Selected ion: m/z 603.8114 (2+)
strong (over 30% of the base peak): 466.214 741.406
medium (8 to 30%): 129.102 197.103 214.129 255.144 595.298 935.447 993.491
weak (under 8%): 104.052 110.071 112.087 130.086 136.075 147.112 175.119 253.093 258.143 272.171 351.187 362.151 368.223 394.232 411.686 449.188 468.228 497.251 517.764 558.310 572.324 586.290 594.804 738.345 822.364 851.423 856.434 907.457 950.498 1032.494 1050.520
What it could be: {"GRHDPC[+57.0215]VLPR": "99%"}
Mods: carbamidomethylation on C6
Molecular formula: C50H83N19O14S
Error: -0.4 ppm
Bond coverage: 7 of 9
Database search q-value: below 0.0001
Measured neutral mass: 1205.608 Da
Residues whose order the peaks leave open: G1-R2, P5-C6
Annotation: 110.07 Imm-H; 112.09 Imm-R-NH3; 175.12 y1; 197.10 b2-NH3; 214.13 b2; 253.09 int HD; 255.14 y2-NH3; 272.17 y2; 351.19 b3; 362.15 b6^2+; 411.69 b7^2+; 449.19 b4-NH3; 466.21 b4; 468.23 b8^2+; 497.25 y8^2+; 594.80 parent-H2O^2+; 595.30 parent-NH3^2+; 741.41 y6; 822.36 b7; 856.43 y7; 907.46 a8; 935.45 b8; 993.49 y8; 1032.49 b9
Probably mixed in: TGVVLSNKM[+15.9949]DK [z=2] - 147.11 y1; 258.14 b3; 738.35 y6; 851.42 y7; 950.50 y8

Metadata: Digest: trypsin. How were the spectra acquired? On Orbitrap Exploris 480, using HCD.